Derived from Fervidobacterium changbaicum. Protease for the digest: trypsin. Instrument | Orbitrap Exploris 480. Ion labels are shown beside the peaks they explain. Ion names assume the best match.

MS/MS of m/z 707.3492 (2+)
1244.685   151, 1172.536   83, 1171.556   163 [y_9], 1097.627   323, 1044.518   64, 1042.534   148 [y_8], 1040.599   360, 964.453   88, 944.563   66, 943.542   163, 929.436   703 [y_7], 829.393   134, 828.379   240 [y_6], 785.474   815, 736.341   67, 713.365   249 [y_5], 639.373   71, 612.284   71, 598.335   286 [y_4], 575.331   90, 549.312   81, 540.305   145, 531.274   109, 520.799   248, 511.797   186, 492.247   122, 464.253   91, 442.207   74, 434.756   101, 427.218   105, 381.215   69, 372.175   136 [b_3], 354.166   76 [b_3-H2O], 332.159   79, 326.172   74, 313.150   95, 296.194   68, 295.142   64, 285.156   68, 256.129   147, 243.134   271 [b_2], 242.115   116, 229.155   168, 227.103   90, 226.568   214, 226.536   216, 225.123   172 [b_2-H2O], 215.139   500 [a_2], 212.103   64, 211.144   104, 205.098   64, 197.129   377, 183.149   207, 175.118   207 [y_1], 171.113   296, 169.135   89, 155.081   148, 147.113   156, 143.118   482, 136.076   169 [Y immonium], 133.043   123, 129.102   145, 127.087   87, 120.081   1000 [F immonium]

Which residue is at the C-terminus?
Arginine (R).

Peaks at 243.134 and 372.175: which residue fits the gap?
The distance between the peaks is 129.041, which fits the residue mass of glutamate (E), 129.043.

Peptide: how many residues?
Its length is 11 residues.

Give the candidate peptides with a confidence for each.
ELEITN[Deamidated]DYFIR
Confidence: 99%
Close rivals: none

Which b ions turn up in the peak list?
b2 and b3.